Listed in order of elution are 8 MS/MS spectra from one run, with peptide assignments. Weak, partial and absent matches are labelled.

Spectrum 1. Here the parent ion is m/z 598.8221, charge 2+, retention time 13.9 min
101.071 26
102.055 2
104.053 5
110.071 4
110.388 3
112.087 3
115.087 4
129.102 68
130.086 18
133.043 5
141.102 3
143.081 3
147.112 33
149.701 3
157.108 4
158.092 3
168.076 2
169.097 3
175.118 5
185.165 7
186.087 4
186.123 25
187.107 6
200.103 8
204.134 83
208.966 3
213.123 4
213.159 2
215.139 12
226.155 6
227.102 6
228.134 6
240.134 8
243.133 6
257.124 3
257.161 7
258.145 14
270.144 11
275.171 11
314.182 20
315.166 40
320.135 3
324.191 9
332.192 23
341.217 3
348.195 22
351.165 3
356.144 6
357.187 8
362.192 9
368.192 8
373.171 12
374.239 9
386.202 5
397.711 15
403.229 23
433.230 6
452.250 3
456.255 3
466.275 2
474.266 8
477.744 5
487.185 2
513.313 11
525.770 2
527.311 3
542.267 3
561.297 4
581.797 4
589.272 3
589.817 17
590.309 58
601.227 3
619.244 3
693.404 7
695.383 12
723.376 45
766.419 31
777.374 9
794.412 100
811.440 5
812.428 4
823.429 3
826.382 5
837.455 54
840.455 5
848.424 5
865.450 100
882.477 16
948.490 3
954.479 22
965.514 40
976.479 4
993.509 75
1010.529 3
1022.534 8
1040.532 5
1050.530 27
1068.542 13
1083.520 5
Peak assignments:
- y1, 147.112
- y2, 204.134
- y3, 332.192
- y4, 403.229
- y5, 474.266
- y9, 840.455
- y11, 1040.532
- b3, 357.187
- b4, 456.255
- b7, 723.376
- b7^2, 362.192
- b8, 794.412
- b8^2, 397.711
- b9, 865.450
- b9^2, 433.230
- b10, 993.509
- b11, 1050.530
- b11^2, 525.770
- y1-H2O, 129.102
- y1-NH3, 130.086
- y2-H2O, 186.123
- y2-NH3, 187.107
- y3-H2O, 314.182
- y3-NH3, 315.166
- y4-NH3, 386.202
- y9-NH3, 823.429
- b9-NH3, 848.424
- b10-NH3, 976.479
- a7, 695.383
- a8, 766.419
- a9, 837.455
- a10, 965.514
- a11, 1022.534
- p-H2O^2, 589.817
- p-NH3^2, 590.309
- AA-CO internal, 115.087
- AA internal, 143.081
- QG-CO internal, 158.092
- QG internal, 186.087
- AQ internal, 200.103
- AQG internal, 257.124
- imm. Q, 101.071
- imm. E, 102.055
- imm. R-NH3, 112.087
Best candidate: RAEVN[-17.0265]GLAAQGK (moderate, 75%)

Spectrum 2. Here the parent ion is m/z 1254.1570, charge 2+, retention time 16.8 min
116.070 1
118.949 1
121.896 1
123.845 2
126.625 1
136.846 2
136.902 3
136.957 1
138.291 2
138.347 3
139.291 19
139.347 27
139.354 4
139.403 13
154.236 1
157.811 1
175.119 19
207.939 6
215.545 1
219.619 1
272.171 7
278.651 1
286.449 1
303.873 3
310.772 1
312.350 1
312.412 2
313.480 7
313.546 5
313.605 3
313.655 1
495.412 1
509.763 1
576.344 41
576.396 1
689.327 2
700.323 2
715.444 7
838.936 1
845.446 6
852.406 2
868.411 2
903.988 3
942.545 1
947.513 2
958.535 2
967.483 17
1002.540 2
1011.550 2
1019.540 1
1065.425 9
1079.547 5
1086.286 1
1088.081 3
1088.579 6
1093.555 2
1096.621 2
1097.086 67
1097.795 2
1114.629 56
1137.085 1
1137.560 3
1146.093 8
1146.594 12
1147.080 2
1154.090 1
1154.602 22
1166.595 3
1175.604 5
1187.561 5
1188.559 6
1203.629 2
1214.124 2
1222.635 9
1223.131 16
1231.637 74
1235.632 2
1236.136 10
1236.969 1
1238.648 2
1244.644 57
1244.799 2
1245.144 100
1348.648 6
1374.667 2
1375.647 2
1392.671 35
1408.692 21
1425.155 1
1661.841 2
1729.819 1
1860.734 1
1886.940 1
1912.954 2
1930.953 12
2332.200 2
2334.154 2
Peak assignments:
- y1, 175.119
- y5, 576.344
- y8, 845.446
- y10, 1114.629
- y17^2, 903.988
- y18^2, 947.513
- y19^2, 1011.550
- y21^2, 1097.086
- y22^2, 1154.602
- b7, 700.323
- b9, 868.411
- b11, 1093.555
- b14, 1392.671
- b16, 1661.841
- b19, 1930.953
- b23, 2332.200
- b23^2, 1166.595
- y10-H2O, 1096.621
- y19-H2O^2, 1002.540
- y21-H2O^2, 1088.081
- y21-NH3^2, 1088.579
- y22-NH3^2, 1146.093
- b14-H2O, 1374.667
- b14-NH3, 1375.647
- b19-H2O, 1912.954
- p-H2O^2, 1244.644
- p-NH3^2, 1245.144
- y22-NH3^2 13C, 1146.594
Best candidate: TPDGNKSPAPKPSDLRPGDVSSKR selected as M+1 (high, 90%)

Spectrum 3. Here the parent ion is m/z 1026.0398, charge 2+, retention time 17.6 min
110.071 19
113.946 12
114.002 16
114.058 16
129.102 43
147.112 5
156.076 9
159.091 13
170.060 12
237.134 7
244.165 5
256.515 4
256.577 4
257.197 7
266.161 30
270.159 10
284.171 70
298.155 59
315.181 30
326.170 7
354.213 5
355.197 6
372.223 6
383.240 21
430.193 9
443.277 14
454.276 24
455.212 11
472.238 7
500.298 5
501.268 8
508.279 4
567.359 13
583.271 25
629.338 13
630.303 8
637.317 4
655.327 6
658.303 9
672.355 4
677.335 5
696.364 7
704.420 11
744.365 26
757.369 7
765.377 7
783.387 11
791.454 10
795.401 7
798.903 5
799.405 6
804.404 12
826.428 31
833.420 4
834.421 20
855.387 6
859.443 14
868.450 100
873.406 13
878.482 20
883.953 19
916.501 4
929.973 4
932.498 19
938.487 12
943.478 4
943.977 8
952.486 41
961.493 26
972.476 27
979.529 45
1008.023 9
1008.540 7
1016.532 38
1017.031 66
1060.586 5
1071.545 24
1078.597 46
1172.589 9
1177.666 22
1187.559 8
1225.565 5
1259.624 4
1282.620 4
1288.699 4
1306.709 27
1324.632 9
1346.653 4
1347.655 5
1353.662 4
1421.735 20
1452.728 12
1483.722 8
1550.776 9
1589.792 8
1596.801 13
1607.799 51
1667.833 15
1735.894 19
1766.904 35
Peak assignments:
- y1, 147.112
- y2, 284.171
- y3, 383.240
- y4, 454.276
- y5, 567.359
- y6, 704.420
- y7, 791.454
- y8, 878.482
- y9, 979.529
- y10, 1078.597
- y11, 1177.666
- y12, 1306.709
- y13, 1421.735
- y14, 1550.776
- y15, 1607.799
- y15^2, 804.404
- y16, 1735.894
- y16^2, 868.450
- y17^2, 932.498
- b2, 315.181
- b3, 443.277
- b4, 500.298
- b5, 629.338
- b6, 744.365
- b7, 873.406
- b8, 972.476
- b9, 1071.545
- b10, 1172.589
- b11, 1259.624
- b12, 1346.653
- b13, 1483.722
- b14, 1596.801
- b14^2, 798.903
- b15, 1667.833
- b15^2, 834.421
- b16, 1766.904
- b16^2, 883.953
- b17^2, 952.486
- y1-H2O, 129.102
- y2-H2O, 266.161
- y10-H2O, 1060.586
- y12-H2O, 1288.699
- y15-H2O, 1589.792
- y15-H2O^2, 795.401
- y16-H2O^2, 859.443
- b2-NH3, 298.155
- b17-H2O^2, 943.478
- b17-NH3^2, 943.977
- p-H2O^2, 1016.532
- p-NH3^2, 1017.031
- VH internal, 237.134
- KK internal, 257.197
- KGED internal, 430.193
- imm. H, 110.071
- imm. W, 159.091
- b14^2 13C, 799.405
- b12 13C, 1347.655
Best candidate: WKKGEDEVVTSSHLAVHK selected as M+1 (very high, 99%)

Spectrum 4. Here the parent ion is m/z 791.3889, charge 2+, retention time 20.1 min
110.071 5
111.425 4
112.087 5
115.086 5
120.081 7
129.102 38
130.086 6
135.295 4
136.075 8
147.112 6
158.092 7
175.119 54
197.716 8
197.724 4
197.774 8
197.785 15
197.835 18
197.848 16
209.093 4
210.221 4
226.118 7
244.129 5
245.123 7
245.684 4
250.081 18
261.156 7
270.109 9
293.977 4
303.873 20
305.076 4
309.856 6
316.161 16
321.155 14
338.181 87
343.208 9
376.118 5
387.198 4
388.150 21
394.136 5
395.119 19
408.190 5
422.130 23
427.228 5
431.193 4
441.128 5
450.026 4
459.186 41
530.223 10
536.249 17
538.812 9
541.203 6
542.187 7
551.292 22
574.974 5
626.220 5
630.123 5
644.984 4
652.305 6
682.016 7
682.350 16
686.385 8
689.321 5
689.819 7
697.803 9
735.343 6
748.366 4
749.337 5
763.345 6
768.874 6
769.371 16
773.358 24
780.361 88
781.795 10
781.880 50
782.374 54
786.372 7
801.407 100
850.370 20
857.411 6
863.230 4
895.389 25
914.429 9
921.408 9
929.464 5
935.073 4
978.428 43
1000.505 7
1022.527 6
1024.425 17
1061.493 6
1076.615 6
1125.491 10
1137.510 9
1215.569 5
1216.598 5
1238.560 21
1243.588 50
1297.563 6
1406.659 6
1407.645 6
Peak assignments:
- y1, 175.119
- y2, 338.181
- y5, 652.305
- y6, 780.361
- y7, 895.389
- y8, 1024.425
- y9, 1137.510
- y10, 1238.560
- b3, 343.208
- b6, 686.385
- b7, 801.407
- b8, 929.464
- b9, 1000.505
- b11, 1243.588
- b12, 1406.659
- y1-NH3, 158.092
- y2-NH3, 321.155
- y11-NH3^2, 689.321
- b4-NH3, 427.228
- p-H2O^2, 781.880
- p-NH3^2, 782.374
- imm. R-NH3, 112.087
- imm. Y, 136.075
- y11-NH3^2 13C, 689.819
Best candidate: VSRTLEDQANEYR selected as M+1 (very high, 99%)

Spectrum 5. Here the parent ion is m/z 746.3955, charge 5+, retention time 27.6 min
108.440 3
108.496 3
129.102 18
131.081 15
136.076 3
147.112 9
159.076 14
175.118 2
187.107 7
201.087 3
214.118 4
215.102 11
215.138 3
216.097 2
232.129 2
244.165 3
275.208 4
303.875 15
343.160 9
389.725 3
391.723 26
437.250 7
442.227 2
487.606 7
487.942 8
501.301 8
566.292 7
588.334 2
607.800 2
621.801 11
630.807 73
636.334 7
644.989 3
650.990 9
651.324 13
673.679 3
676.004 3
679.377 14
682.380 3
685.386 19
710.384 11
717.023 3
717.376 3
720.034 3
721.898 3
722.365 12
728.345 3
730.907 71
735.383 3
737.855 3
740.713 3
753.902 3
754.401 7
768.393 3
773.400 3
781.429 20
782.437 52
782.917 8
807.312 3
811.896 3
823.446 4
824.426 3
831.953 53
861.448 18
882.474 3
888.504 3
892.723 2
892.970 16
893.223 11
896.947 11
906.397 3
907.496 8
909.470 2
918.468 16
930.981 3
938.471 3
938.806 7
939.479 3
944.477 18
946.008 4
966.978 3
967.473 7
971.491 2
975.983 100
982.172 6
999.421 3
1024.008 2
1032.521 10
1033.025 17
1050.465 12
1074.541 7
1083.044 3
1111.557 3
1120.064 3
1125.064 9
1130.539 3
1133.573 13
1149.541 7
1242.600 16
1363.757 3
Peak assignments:
- y1, 147.112
- y2, 275.208
- y4, 501.301
- y5, 588.334
- y6, 685.386
- y7, 782.437
- y7^2, 391.723
- y12, 1363.757
- y12^2, 682.380
- y13^2, 730.907
- y13^3, 487.606
- y14^2, 781.429
- y15^2, 831.953
- y16^2, 888.504
- y17^2, 946.008
- y21^3, 740.713
- b2, 159.076
- b3, 216.097
- b14^2, 710.384
- b15^2, 753.902
- b18^2, 861.448
- b19^2, 918.468
- b20^2, 975.983
- b20^3, 650.990
- b21^2, 1032.521
- b22^2, 1083.044
- b22^3, 722.365
- b23^2, 1133.573
- b28^3, 944.477
- b29^3, 982.172
- y1-H2O, 129.102
- y13-H2O^2, 721.898
- y15-NH3^2, 823.446
- b16-H2O^2, 773.400
- b17-NH3^2, 824.426
- b19-H2O^2, 909.470
- b20-H2O^2, 966.978
- b20-NH3^2, 967.473
- b21-NH3^2, 1024.008
- b22-NH3^2, 1074.541
- b23-NH3^2, 1125.064
- a2, 131.081
- VS internal, 187.107
- IT internal, 215.138
- NDI internal, 343.160
- PPNK internal, 437.250
- SPEK internal, 442.227
- PPNKE internal, 566.292
- PPSPEK internal, 636.334
- PPNKEL internal, 679.377
- y13^3 13C, 487.942
- b20^3 13C, 651.324
- b15^2 13C, 754.401
- b21^2 13C, 1033.025
Best candidate: SAGIARPEEGRPVVSGTGNDITTPPNKELPPSPEKK selected as M+2 (very high, 99%)

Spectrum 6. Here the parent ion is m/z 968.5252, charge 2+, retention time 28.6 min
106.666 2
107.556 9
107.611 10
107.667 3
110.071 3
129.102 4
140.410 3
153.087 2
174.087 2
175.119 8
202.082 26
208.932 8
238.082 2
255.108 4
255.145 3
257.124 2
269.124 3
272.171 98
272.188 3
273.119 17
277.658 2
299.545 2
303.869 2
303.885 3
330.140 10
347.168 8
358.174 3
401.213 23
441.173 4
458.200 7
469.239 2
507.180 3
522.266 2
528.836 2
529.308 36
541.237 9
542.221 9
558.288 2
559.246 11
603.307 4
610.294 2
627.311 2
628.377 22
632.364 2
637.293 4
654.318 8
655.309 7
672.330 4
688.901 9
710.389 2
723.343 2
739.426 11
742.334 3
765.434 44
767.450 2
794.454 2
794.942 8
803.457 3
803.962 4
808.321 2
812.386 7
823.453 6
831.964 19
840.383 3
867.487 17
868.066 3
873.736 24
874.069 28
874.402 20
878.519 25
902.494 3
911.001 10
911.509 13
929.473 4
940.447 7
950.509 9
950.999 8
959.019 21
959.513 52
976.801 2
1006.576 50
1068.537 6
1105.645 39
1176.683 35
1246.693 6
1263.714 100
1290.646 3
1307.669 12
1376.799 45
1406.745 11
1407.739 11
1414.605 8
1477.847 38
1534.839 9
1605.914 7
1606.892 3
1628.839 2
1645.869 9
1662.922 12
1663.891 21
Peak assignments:
- y1, 175.119
- y2, 272.171
- y3, 401.213
- y4, 529.308
- y5, 628.377
- y6, 765.434
- y7, 878.519
- y8, 1006.576
- y9, 1105.645
- y10, 1176.683
- y11, 1263.714
- y11^2, 632.364
- y12, 1376.799
- y12^2, 688.901
- y13, 1477.847
- y13^2, 739.426
- y14, 1605.914
- y14^2, 803.457
- y15, 1662.922
- y15^2, 831.964
- y16^2, 867.487
- y17^2, 911.001
- b2, 202.082
- b3, 273.119
- b4, 330.140
- b5, 458.200
- b6, 559.246
- b7, 672.330
- b10, 929.473
- b13, 1307.669
- b14, 1406.745
- b15, 1534.839
- y2-NH3, 255.145
- y11-NH3, 1246.693
- y14-H2O^2, 794.454
- y14-NH3^2, 794.942
- y15-NH3^2, 823.453
- y17-NH3^2, 902.494
- b3-H2O, 255.108
- b5-NH3, 441.173
- b6-H2O, 541.237
- b6-NH3, 542.221
- b7-H2O, 654.318
- b7-NH3, 655.309
- b8-NH3, 742.334
- b9-H2O, 812.386
- b13-NH3, 1290.646
- b16-H2O, 1645.869
- a2, 174.087
- p-H2O^2, 959.019
- p-NH3^2, 959.513
- AGQ internal, 257.124
- AGQT internal, 358.174
- imm. H, 110.071
- y14^2 13C, 803.962
- y17^2 13C, 911.509
- b14 13C, 1407.739
Best candidate: NSAGQTLSAVQLHVKEPR selected as M+1 (very high, 99%)

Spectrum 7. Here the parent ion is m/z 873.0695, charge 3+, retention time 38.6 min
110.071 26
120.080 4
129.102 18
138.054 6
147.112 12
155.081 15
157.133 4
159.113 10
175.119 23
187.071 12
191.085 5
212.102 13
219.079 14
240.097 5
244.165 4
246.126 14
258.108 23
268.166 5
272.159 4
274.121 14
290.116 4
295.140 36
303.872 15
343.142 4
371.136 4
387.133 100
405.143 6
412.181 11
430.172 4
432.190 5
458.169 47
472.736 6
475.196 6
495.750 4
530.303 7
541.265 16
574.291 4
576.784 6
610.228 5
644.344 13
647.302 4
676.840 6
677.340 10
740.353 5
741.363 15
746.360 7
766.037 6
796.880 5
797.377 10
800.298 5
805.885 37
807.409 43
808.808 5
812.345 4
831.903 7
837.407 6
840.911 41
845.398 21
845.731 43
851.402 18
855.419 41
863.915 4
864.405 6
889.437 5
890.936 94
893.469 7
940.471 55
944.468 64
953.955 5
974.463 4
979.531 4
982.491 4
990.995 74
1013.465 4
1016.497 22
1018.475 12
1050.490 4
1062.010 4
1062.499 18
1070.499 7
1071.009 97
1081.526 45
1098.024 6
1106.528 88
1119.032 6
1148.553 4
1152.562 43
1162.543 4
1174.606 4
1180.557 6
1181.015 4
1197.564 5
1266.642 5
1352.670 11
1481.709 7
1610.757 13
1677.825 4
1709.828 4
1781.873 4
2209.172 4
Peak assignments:
- y1, 175.119
- y4, 530.303
- y5, 644.344
- y6, 807.409
- y7, 944.468
- y7^2, 472.736
- y8, 1081.526
- y8^2, 541.265
- y9, 1152.562
- y9^2, 576.784
- y11, 1352.670
- y11^2, 676.840
- y12, 1481.709
- y12^2, 741.363
- y13, 1610.757
- y13^2, 805.885
- y14, 1709.828
- y14^2, 855.419
- y15^2, 890.936
- y16^2, 940.471
- y17^2, 990.995
- y18^2, 1071.009
- y19^2, 1106.528
- b2, 187.071
- b3, 258.108
- b4, 405.143
- y13-H2O^2, 796.880
- y13-NH3^2, 797.377
- y17-NH3^2, 982.491
- y18-H2O^2, 1062.010
- y18-NH3^2, 1062.499
- y19-NH3^2, 1098.024
- b3-H2O, 240.097
- b4-H2O, 387.133
- b5-CH4SO, 412.181
- b5-H2O, 458.169
- p-CH4SO^3, 851.402
- AM[+15.9949]-CO internal, 191.085
- AM[+15.9949] internal, 219.079
- TVA internal, 272.159
- AM[+15.9949]A internal, 290.116
- AC[+57.0215]TV internal, 432.190
- imm. H, 110.071
- y11^2 13C, 677.340
Best candidate: EGAM[+15.9949]AC[+57.0215]TVAVEESIAHHYNNQIR selected as M+1 (very high, 99%)

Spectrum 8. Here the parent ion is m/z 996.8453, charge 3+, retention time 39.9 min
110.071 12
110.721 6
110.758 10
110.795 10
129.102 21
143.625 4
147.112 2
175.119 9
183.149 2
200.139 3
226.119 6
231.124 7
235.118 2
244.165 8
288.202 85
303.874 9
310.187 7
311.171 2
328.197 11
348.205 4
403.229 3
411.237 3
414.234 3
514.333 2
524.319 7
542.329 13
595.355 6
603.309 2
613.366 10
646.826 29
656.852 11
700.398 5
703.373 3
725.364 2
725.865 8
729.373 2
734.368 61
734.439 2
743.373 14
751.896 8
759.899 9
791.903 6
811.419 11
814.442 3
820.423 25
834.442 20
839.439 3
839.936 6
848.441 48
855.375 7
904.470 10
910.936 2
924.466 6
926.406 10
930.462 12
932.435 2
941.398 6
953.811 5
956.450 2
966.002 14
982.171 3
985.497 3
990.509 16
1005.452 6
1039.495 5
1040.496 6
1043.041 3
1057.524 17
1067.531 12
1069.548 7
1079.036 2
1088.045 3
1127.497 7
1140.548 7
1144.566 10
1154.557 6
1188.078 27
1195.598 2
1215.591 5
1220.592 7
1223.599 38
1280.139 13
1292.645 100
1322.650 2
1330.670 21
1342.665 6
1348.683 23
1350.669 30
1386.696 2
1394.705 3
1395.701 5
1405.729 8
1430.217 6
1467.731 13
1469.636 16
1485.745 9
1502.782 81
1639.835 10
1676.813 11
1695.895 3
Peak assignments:
- y1, 175.119
- y2, 288.202
- y3, 403.229
- y5, 603.309
- y8, 904.470
- y9, 1067.531
- y10, 1195.598
- y11, 1292.645
- y11^2, 646.826
- y12, 1405.729
- y12^2, 703.373
- y13, 1502.782
- y13^2, 751.896
- y14, 1639.835
- y14^2, 820.423
- y16^2, 966.002
- y19^2, 1144.566
- y20^2, 1188.078
- y21^2, 1223.599
- y22^2, 1280.139
- y23^2, 1330.670
- y24^2, 1394.705
- y25^2, 1430.217
- y25^3, 953.811
- b2, 200.139
- b3, 328.197
- b5, 542.329
- b6, 613.366
- b7, 700.398
- b8, 814.442
- b10, 1057.524
- b11, 1220.592
- b12, 1348.683
- b13, 1485.745
- b13^2, 743.373
- b14^2, 791.903
- b15, 1695.895
- b15^2, 848.441
- b24^2, 1350.669
- y14-H2O^2, 811.419
- y18-NH3^2, 1079.036
- b3-H2O, 310.187
- b3-NH3, 311.171
- b4-H2O, 411.237
- b5-H2O, 524.319
- b6-H2O, 595.355
- b10-NH3, 1040.496
- b13-H2O, 1467.731
- b13-H2O^2, 734.368
- b15-H2O^2, 839.439
- b15-NH3^2, 839.936
- a5, 514.333
- p-H2O^3, 990.509
- PQ internal, 226.119
- HP internal, 235.118
- HPL internal, 348.205
- AQTL internal, 414.234
- imm. H, 110.071
Best candidate: KAQTLASNQDYKHPLPQYTSLAEDLR selected as M+1 (very high, 99%)

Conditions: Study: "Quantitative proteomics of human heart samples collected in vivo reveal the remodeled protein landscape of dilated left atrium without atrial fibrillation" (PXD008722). The specimen is from Homo sapiens. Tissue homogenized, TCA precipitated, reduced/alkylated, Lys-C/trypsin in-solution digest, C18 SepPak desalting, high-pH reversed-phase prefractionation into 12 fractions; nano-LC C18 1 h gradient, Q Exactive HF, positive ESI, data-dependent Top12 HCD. Recorded for this sample: material: right atrium biopsy; clinical group: mitral valve regurgitation; fraction: 8. Protein digestion was performed with trypsin. The data were collected using HCD fragmentation.